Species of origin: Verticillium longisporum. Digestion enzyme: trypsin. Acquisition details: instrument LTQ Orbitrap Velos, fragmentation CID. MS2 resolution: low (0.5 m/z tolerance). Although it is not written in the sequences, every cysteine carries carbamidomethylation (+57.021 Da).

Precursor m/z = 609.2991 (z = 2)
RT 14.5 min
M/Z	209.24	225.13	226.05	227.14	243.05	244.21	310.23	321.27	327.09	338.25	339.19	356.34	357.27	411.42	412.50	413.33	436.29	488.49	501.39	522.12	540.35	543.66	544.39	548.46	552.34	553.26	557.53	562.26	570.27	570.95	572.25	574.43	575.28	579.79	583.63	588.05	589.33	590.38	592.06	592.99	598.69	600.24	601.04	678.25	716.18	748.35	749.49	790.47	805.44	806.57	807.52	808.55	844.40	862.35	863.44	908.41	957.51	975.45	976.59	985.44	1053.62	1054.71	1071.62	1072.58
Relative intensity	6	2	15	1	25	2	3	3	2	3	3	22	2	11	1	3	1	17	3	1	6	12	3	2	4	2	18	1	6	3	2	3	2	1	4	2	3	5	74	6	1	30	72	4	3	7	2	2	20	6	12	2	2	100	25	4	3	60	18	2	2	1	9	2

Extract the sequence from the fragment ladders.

Neutral precursor mass: 1216.584 Da, from m/z 609.2991 at charge 2+.

The y ladder begins at 19.018 (water plus a proton) and is read from the C-terminus:
y2 310.23: +291.21 = a gap (could be C(+57.02) + M, or K/Q + Y, in either order)
y3 411.42: +101.19 = T
y4 540.35: +128.93 = E
y6 748.35: +208.00 = a gap (could be A + H, in either order)
y7 805.44: +57.09 = G
y8 862.35: +56.91 = G
y9 975.45: +113.10 = L/I
Going from the last y ion to the whole peptide (MH+): 242.14 = a gap (could be E + L/I, or K/Q + N, in either order)

b ladder from the N-terminus, baseline proton = 1.007:
b2 243.05: +242.04 = a gap (could be E + L/I, or K/Q + N, in either order)
b3 356.34: +113.29 = L/I
b4 413.33: +56.99 = G
b ion 678.25: +264.92 = a gap (could be H + K/Q, in either order)
b ion 807.52: +129.27 = E
b ion 908.41: +100.89 = T
b ion 1071.62: +163.21 = Y
What remains between the final b ion and the whole peptide (MH+, less water)? 127.96 = K/Q

Sequence with mass gaps: <242.04>LGG<208.00>ETY(K/Q). L is written for L/I.

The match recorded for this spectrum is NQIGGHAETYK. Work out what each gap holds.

The gap of 242.04 is NQ, calculated 242.102.
The gap of 208.00 is HA, calculated 208.096.
The peptide's calculated mass is 1216.584 Da.

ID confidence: almost certain, 99%
Assigned peaks:
862.35,y8
975.45,y9
600.24,precursor-H2O++
243.05,b2
863.44,y8 iso1
356.34,b3
805.44,y7
976.59,y9 iso1
488.49,y9++
226.05,b2-NH3
807.52,b8
411.42,y3
1071.62,b10
748.35,y6
806.57,y7 iso1
540.35,y4
590.38,b6-NH3
552.34,y10++
908.41,b9
678.25,b7
338.25,b3-H2O
957.51,y9-H2O
413.33,b4
310.23,y2
589.33,b6-H2O
844.40,y8-H2O
225.13,b2-H2O
749.49,y6 iso1
357.27,b3 iso1
808.55,b8 iso1
1072.58,b10 iso1
412.50,y3 iso1